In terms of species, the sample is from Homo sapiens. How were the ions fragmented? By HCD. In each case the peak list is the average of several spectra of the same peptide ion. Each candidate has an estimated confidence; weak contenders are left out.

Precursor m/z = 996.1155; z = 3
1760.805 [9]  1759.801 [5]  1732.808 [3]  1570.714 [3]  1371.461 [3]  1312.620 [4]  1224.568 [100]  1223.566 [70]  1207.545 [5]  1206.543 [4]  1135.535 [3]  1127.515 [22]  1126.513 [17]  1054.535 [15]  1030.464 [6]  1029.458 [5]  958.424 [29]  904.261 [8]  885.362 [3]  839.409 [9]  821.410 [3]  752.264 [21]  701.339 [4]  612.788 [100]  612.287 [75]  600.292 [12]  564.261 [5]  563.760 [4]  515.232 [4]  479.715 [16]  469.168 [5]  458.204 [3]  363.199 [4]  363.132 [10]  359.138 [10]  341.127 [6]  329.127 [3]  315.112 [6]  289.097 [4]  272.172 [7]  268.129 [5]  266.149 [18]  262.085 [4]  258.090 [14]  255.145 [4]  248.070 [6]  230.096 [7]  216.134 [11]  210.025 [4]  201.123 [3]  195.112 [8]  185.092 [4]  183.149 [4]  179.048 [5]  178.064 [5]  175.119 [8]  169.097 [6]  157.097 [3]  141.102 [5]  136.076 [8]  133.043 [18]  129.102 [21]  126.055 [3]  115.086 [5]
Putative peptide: APWTLFPDSDPFWDSPPANPFQGGPQD
Estimated confidence: tentative, 60%
Could also be: none in contention
Peak identities:
1224.568	y12
1127.515	y11
1030.464	y10
169.097	b2
1207.545	y12-17
141.102	a2